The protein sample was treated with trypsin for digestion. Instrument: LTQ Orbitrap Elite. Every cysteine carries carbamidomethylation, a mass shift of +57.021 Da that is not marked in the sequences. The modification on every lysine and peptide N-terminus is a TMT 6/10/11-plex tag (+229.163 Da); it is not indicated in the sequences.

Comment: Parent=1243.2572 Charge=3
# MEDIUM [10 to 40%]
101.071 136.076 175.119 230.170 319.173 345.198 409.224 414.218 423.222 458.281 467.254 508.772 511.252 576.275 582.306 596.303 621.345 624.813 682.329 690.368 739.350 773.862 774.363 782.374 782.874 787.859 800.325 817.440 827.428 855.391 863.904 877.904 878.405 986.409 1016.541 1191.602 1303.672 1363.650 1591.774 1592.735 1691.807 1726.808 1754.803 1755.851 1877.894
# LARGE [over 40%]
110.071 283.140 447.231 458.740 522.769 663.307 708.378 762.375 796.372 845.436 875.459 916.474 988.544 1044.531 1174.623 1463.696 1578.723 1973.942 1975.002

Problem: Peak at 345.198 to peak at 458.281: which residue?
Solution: A gap of 113.083 fits leucine or isoleucine (L/I), residue mass 113.084.

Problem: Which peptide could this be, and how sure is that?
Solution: DLYSHAQFGDNNYPGQLDCEWLLVSEQGSR
Confidence in the match: high

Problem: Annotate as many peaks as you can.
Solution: 663.31 = y6, 1973.94 = y17, 875.46 = y8, 522.77 = b7^2, 708.38 = b4, 762.38 = y7, 845.44 = b5, 796.37 = b12^2, 283.14 = internal-PGQ, 916.47 = b6, 988.54 = y9, 1044.53 = b7, 1174.62 = y10, 458.74 = b6^2, 1463.70 = y12, 447.23 = y4, 1578.72 = y13, 110.07 = imm H, 621.35 = b3, 739.35 = b11^2, 423.22 = b5^2, 230.17 = tag ion, 596.30 = b8^2, 682.33 = b10^2, 1691.81 = y14, 511.25 = internal-PGQLD, 458.28 = b2, 817.44 = a5, 787.86 = b12-NH3^2, 345.20 = b1, 878.41 = b13^2 M+1, 1191.60 = b8, 877.90 = b13^2, 175.12 = y1, 1363.65 = b10, 319.17 = y3, 1754.80 = b13, 576.28 = y5, 101.07 = imm Q, 1303.67 = y11, 1726.81 = a13, 414.22 = b5-H2O^2, 690.37 = b4-H2O, 827.43 = b5-H2O, 136.08 = imm Y, 624.81 = b9^2, 1016.54 = a7

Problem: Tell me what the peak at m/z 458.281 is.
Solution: At m/z 458.281 the ion is b2, which denotes the first 2 residues (DL), charge 1+.

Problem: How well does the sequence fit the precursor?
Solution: The theoretical value, m/z 1243.2477, yields a relative error of +7.7 ppm.